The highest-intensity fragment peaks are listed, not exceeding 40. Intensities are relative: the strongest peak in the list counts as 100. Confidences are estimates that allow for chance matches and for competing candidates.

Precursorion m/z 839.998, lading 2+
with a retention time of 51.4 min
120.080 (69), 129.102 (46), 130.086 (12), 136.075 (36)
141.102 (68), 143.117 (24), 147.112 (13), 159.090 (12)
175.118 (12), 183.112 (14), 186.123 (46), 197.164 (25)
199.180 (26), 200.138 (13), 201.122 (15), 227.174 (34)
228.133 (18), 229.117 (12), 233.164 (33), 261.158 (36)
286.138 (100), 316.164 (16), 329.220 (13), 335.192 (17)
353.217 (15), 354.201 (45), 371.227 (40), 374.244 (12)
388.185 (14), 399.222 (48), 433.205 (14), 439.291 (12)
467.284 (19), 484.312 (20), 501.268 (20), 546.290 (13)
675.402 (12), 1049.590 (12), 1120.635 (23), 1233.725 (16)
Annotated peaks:
y_1 +K 147.112
y_3 +ST 335.192
y_6 +NLL 675.402
y_9 +FNI 1049.590
y_10 +A 1120.635
y_11 +I 1233.725
y_1-H2O 129.102
y_1-NH3 130.086
b_2-NH3 316.164
imm F 120.080
Proposed peptides:
1. K[+57.0215]FLIAFNINLLSTK	45%
2. [+57.0215]-KFLIAFNINLLSTK	25%
The peaks do not settle the modification site.
Observed mass: 1677.981 Da

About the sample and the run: Recorded for this sample: genotype: wild type. Enzyme used for proteolysis: trypsin. Fragmentation by HCD.